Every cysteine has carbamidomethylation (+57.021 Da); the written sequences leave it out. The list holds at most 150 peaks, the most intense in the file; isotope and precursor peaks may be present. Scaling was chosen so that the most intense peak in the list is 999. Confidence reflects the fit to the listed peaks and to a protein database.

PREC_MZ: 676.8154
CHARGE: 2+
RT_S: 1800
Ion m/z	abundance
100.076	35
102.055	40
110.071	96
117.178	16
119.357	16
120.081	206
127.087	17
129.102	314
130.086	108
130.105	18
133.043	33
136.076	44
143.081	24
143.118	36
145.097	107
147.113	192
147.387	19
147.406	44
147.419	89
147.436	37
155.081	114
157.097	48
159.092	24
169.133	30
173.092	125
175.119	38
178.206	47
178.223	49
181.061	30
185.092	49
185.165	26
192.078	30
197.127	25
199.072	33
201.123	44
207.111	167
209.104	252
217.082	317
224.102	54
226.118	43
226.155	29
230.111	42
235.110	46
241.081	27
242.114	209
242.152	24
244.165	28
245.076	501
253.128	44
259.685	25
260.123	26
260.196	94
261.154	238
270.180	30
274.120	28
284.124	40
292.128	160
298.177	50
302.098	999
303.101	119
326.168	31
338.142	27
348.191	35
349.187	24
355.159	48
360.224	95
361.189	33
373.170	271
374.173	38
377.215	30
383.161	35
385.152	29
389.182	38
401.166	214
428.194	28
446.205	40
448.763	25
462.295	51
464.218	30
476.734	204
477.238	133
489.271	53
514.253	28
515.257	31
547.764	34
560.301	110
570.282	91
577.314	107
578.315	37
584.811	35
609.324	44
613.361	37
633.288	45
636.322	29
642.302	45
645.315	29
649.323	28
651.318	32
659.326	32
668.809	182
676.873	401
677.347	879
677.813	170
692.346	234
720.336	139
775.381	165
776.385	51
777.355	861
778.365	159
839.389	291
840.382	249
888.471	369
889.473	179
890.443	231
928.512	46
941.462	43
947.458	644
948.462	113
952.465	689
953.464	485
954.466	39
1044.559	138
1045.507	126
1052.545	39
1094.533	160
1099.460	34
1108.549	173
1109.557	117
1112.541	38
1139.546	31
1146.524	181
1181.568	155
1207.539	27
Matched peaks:
| m/z | ion |
|---|---|
| 147.11 | y1 |
| 260.20 | y2 |
| 462.30 | y4 |
| 577.31 | y5 |
| 692.35 | y6 |
| 839.39 | y7 |
| 952.47 | y8 |
| 476.73 | y8++ |
| 1108.55 | y10 |
| 245.08 | b2 |
| 302.10 | b3 |
| 401.17 | b4 |
| 514.25 | b5 |
| 129.10 | y1-H2O |
| 130.09 | y1-NH3 |
| 560.30 | y5-NH3 |
| 775.38 | y7-CH4SO |
| 888.47 | y8-CH4SO |
| 1044.56 | y10-CH4SO |
| 383.16 | b4-H2O |
| 217.08 | a2 |
| 373.17 | a4 |
| 270.18 | internal GVL |
| 102.06 | imm(E) |
| 130.11 | y1-H2O 13C |
| 303.10 | b3 13C |
| 374.17 | a4 13C |
| 477.24 | y8++ 13C |
| 578.32 | y5 13C |
| 776.39 | y7-CH4SO 13C |
| 840.38 | y7 13C |
| 889.47 | y8-CH4SO 13C |
| 953.46 | y8 13C |
| 954.47 | y8 13C2 |
| 1109.56 | y10 13C |
Leading candidate: DEGVLM[+15.9949]DDTTLK
Assignment confidence: 0.99
Chemical formula: C55H93N13O24S
Theoretical neutral mass: 1351.6177 Da
Mass error: -1.1 ppm
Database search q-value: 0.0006
Precursor neutral mass: 1351.616 Da
Order not fixed by the main ion series: D1-E2

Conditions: Synthetic tryptic peptide pools, 1 h LC gradient, Orbitrap Fusion Lumos, DDA with HCD, ion trap CID, ETD fragmentation methods. The sample: run type: standard; material: synthetic tryptic peptide pool. Which fragmentation method? HCD. These are synthetic peptides, not a digest.